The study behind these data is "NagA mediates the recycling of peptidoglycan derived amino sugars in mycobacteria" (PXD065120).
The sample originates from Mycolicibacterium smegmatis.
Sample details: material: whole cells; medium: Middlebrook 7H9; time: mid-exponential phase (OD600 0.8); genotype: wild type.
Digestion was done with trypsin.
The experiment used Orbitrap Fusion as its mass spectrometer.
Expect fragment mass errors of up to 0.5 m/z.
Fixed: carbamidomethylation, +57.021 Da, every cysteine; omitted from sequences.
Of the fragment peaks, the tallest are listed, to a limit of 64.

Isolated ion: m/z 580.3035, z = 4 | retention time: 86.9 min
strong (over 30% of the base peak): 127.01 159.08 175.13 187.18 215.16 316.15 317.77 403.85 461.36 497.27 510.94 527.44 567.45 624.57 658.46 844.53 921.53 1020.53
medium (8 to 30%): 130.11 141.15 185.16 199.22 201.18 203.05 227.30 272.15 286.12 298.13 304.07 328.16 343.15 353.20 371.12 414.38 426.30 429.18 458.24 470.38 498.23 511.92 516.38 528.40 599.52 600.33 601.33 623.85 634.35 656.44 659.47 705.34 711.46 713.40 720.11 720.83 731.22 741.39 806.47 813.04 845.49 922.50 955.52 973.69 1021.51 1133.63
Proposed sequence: AMTLVDAGVDVLIVDTAHAHNR - confident, 99%
PTMs: none | Molecular formula: C99H164N30O32S | Monoisotopic mass: 2317.1849 Da | Precursor mass error: +0.0 ppm | Intensity explained: 46% | Source protein: Inosine-5'-monophosphate dehydrogenase (guaB, I7G4D6) | Location: 304-325 | Observed mass: 2317.185 Da
Fragment matches: 175.13 y1, 426.30 y3, 497.27 y4, 634.35 y5, 317.77 y5++, 705.34 y6, 353.20 y6++, 806.47 y7, 403.85 y7++, 921.53 y8, 461.36 y8++, 1020.53 y9, 510.94 y9++, 1133.63 y10, 567.45 y10++, 623.85 y11++, 731.22 y13++, 844.53 y16++, 203.05 b2, 304.07 b3, 516.38 b5, 272.15 y2-NH3, 185.16 b2-H2O, 286.12 b3-H2O, 741.39 b8-H2O, 955.52 b10-H2O, 922.50 y8 isotope, 1021.51 y9 isotope